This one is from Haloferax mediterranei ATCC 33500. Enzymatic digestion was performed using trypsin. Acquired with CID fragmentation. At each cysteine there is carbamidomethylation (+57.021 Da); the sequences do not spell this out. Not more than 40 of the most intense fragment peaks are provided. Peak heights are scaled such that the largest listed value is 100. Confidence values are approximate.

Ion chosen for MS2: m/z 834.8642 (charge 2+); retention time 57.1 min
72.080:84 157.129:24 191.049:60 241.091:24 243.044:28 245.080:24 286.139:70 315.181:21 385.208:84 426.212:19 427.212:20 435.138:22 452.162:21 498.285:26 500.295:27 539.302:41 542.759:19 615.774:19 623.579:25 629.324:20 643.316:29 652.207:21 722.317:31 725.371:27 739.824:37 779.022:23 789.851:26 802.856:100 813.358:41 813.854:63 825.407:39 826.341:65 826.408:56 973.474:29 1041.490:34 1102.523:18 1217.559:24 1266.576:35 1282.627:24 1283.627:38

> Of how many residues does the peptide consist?
13 residues.

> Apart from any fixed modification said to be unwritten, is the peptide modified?
Yes, list carbamylation on the N-terminus and oxidation on M1.

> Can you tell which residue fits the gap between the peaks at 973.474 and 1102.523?
Observed difference: 129.049. Matching residue: glutamate (E). Residue mass: 129.043.

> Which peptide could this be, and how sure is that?
[+43.0058]-M[+15.9949]NFDEFTGEVQHR
Certainty: 90%

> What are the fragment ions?
72.080 → Imm-V
191.049 → b_1
241.091 → b_2-CH4SO
286.139 → int(GEV)
435.138 → b_3-NH3
452.162 → b_3
539.302 → y_4
542.759 → y_9-H2O 2+
725.371 → y_6
739.824 → y_12 2+
802.856 → p-CH4SO 2+
826.341 → p-NH3 2+
826.408 → y_7
973.474 → y_8
1102.523 → y_9
1217.559 → y_10

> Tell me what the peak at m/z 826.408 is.
Identity of m/z 826.408: y_7 - the last 7 residues (TGEVQHR), charge 1+.

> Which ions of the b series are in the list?
b1 and b3.

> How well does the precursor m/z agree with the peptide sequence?
Calculation gives m/z 834.8572, hence an error of +8.4 ppm.

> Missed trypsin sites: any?
No.